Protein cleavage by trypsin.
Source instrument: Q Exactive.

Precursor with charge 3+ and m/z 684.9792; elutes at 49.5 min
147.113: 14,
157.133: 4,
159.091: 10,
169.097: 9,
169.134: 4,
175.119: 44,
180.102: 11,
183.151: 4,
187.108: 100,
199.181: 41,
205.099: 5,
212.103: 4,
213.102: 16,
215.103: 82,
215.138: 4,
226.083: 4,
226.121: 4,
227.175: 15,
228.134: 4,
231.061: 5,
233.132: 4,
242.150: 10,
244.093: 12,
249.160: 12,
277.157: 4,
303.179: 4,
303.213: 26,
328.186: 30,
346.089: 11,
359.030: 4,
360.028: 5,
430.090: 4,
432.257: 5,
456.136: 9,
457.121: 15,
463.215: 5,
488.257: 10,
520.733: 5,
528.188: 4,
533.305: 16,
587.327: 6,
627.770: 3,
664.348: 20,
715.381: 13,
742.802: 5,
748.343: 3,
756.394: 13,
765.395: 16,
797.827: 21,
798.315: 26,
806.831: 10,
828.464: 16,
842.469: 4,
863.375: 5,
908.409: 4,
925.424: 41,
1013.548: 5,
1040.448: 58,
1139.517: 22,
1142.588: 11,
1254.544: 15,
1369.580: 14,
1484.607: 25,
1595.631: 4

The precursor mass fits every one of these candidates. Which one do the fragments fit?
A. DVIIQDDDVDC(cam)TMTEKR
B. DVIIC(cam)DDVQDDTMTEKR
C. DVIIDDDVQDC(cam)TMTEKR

The answer is DVIIQDDDVDC(cam)TMTEKR, option A. In terms of matched b and y ions, the counts are 20 for A, 10 for B and 14 for C.

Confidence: almost certain
Annotation: a2 = 187.108; b2 = 215.103; y8 = 1040.448; y1 = 175.119; int II-CO = 199.181; y7 = 925.424; b3 = 328.186; y13-NH3²⁺ = 798.315; y2 = 303.213; y12 = 1484.607; y9 = 1139.517; y13-H2O²⁺ = 797.827; y5 = 664.348; y4 = 533.305; y6 = 765.395; int II = 227.175; y10 = 1254.544; y11 = 1369.580; int QD = 244.093; int DDD = 346.089; y13²⁺ = 806.831; int IQ = 242.150; y3 = 432.257; int DD = 231.061; y8²⁺ = 520.733; y14²⁺ = 863.375; y12²⁺ = 742.802; y7²⁺ = 463.215; y13-NH3 = 1595.631; y10²⁺ = 627.770